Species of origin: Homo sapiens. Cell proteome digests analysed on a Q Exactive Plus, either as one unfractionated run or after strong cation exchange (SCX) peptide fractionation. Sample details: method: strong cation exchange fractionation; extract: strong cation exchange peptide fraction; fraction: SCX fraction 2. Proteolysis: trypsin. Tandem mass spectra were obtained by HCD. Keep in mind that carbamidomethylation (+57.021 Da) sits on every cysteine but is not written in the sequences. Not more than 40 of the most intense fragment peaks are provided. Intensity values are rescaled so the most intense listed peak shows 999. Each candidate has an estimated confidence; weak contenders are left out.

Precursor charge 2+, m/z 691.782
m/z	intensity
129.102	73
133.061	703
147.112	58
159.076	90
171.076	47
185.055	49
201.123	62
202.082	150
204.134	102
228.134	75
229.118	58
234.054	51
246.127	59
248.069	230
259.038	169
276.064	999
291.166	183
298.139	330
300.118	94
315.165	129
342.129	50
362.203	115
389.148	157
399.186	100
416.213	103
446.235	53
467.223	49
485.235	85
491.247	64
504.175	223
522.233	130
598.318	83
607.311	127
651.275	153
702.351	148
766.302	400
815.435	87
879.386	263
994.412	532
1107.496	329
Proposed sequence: DCLDIDECASGK
Confidence: very strong
Source protein: Epidermal growth factor-like protein 6 (EGFL6, Q8IUX8)
Protein positions: 171-182
Measured neutral mass: 1381.549 Da
Residues whose order the peaks leave open: D1-C2
Assignments: 129.10 is y(1)-H2O, 147.11 is y(1), 159.08 is internal AS, 201.12 is internal LD-CO, 204.13 is y(2), 229.12 is internal LD, 248.07 is a(2), 276.06 is b(2), 291.17 is y(3), 362.20 is y(4), 389.15 is b(3), 504.18 is b(4), 522.23 is y(5), 651.28 is y(6), 766.30 is y(7), 879.39 is y(8), 994.41 is y(9), 1107.50 is y(10)